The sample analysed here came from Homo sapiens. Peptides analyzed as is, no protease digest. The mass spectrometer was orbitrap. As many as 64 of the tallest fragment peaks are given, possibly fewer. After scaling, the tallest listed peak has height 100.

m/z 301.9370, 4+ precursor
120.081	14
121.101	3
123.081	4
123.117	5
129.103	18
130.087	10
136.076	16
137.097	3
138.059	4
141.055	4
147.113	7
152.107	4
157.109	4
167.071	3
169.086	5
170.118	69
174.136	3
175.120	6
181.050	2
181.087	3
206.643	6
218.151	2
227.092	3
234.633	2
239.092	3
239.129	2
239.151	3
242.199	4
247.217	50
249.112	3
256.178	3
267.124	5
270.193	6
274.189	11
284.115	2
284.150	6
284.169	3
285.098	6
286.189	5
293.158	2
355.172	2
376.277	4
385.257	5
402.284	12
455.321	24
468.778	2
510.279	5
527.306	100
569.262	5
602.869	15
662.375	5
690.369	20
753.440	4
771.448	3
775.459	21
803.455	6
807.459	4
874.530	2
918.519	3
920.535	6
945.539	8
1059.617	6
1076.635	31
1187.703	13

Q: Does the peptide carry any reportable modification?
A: No, none to report.

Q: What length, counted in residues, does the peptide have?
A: 9 residues.

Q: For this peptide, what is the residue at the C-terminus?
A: K, that is, lysine.

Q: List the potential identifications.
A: RVRDYLVRK [near certain, 99%]

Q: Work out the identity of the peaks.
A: 147.113 y1+ | 402.284 y3+ | 256.178 b2+ | 206.643 b3++ | 527.306 b4+ | 690.369 b5+ | 803.455 b6+ | 129.103 y1-H2O+ | 130.087 y1-NH3+ | 286.189 y2-NH3+ | 385.257 y3-NH3+ | 239.151 b2-NH3+ | 510.279 b4-NH3+ | 662.375 a5+ | 775.459 a6+ | 602.869 precursor++ | 136.076 Y immonium

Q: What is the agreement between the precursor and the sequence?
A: The deviation from the calculated m/z of 301.9373 is -0.9 ppm.